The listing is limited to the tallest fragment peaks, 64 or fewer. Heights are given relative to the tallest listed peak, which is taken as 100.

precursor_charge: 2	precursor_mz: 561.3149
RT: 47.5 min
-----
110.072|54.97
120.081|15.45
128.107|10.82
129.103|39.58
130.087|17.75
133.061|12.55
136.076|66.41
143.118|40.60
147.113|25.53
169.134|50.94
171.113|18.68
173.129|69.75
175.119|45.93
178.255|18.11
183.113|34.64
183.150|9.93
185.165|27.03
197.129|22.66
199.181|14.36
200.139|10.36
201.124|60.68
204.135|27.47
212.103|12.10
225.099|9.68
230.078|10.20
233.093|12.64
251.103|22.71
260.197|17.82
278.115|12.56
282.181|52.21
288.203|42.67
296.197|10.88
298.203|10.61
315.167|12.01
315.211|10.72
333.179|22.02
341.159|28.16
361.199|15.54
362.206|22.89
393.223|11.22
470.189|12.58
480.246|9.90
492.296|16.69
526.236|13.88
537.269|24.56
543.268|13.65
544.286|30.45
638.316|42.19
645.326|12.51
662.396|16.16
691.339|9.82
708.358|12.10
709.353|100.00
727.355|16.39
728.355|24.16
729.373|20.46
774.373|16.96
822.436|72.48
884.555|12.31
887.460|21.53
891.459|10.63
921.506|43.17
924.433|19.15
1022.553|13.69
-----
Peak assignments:
147.113	y1 +K
204.135	y2 +G
333.179	y3 +E
480.246	y4 +F
537.269	y5 +G
638.316	y6 +T
709.353	y7 +A
822.436	y8 +I
921.506	y9 +V
1022.553	y10 +T
201.124	b2 +VT
129.103	y1-H2O
130.087	y1-NH3
315.167	y3-H2O
691.339	y7-H2O
183.113	b2-H2O
282.181	b3-H2O
173.129	a2
120.081	imm. F
Proposed peptides:
1. VTVIATGFEGK 99%
Elemental formula: C51H84N12O16
Error: +2.2 ppm
Explained intensity: 43%

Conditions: The sample was obtained from Moorella thermoacetica ATCC 39073. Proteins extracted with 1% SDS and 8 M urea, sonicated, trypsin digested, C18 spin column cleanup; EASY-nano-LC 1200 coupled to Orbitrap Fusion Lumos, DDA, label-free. Experimental condition: strain: ATCC 39073. Proteins were digested with trypsin. How were the spectra acquired? On Orbitrap Fusion Lumos, using HCD.